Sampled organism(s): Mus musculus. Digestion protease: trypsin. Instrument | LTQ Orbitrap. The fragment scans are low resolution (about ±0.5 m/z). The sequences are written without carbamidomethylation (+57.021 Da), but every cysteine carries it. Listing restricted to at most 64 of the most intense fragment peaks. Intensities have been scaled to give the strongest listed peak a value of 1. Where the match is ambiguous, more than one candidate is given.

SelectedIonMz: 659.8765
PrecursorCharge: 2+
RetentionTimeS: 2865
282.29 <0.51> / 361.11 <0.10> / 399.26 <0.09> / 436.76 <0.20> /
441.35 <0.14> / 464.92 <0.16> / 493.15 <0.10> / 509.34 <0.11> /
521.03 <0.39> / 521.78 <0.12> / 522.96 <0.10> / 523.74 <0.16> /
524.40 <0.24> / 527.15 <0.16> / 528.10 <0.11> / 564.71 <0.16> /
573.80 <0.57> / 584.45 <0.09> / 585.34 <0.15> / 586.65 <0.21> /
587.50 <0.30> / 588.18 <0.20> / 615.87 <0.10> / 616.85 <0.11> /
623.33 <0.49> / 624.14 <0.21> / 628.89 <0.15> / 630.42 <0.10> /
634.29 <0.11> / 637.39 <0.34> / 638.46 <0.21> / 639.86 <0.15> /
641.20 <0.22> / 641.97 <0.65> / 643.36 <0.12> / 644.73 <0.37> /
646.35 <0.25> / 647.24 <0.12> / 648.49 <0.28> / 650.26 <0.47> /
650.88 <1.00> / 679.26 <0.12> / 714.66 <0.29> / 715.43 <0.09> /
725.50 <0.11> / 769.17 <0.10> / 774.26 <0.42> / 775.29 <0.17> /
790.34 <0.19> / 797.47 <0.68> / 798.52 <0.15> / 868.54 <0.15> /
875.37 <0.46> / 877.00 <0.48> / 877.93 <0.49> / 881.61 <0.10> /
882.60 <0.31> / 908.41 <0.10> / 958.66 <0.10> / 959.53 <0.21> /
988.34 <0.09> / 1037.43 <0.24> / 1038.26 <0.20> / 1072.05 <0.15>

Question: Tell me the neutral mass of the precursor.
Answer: Neutral mass = 2 × (m/z − 1.00728) = 1317.738 Da.

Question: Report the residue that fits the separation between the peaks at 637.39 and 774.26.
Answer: The residue matching the gap of 136.87 is histidine (H), residue mass 137.06.

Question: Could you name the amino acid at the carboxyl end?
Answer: The residue is arginine (R).

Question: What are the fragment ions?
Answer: y2 = 282.29 | y4 = 524.40 | y5 = 637.39 | y6 = 774.26 | y7 = 875.37 | y8 = 988.34 | y10++ = 573.80 | b9 = 908.41 | b10 = 1037.43 | b6-H2O = 527.15 | prec-H2O++ = 650.88 | y6 isotope = 775.29

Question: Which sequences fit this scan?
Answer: TATGLTHIIETR[+6.0201]
Probability correct: 99%